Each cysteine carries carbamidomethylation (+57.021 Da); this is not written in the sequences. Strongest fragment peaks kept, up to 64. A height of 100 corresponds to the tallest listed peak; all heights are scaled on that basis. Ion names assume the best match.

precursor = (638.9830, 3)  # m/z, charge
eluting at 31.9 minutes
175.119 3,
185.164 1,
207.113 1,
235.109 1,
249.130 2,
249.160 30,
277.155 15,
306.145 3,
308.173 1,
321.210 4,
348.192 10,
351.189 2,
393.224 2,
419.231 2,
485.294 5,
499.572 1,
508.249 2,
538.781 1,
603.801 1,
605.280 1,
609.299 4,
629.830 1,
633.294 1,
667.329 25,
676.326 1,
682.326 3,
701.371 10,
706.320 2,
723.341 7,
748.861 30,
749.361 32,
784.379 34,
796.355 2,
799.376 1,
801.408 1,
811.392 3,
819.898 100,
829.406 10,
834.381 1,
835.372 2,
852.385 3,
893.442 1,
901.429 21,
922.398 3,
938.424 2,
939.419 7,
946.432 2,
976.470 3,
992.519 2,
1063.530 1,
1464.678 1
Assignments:
m/z 175.119: y1 +R
m/z 485.294: y4 +PGR
m/z 701.371: y6 +SE
m/z 351.189: y6(2+)
m/z 538.781: y9(2+) +IFD
m/z 667.329: y12(2+) +GAE
m/z 748.861: y13(2+) +Y
m/z 784.379: y14(2+) +A
m/z 819.898: y15(2+) +A
m/z 901.429: y16(2+) +Y
m/z 277.155: b2 +LY
m/z 348.192: b3 +A
m/z 419.231: b4 +A
m/z 799.376: y7-17
m/z 946.432: y8-17
m/z 811.392: y15-17(2+)
m/z 249.160: a2
m/z 207.113: YA-28 internal
m/z 235.109: YA internal
m/z 306.145: YAA internal
m/z 749.361: y13(2+)+i
Putative peptide: LYAAYGAEIFDSEPGRR
Posterior probability: 0.99
Monoisotopic mass: 1913.9272 Da
Bonds covered: 9 of 16
From protein: DSBA-like thioredoxin domain protein (FEAC_07910, A0A0D8FYF6)
Position in protein: 86-102
Organism: Ferrimicrobium acidiphilum
Observed mass: 1913.927 Da
Order not fixed by the main ion series: G6-E8, I9-D11, S12-E13, P14-R16

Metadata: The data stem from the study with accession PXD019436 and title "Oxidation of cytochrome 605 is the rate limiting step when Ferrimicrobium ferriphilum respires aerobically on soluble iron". Species: Ferrimicrobium acidiphilum DSM 19497. Conditions of this sample: strain: DSM 19497; material: cells. Protein cleavage by trypsin. Tandem mass spectra were obtained on Orbitrap Fusion by means of HCD fragmentation.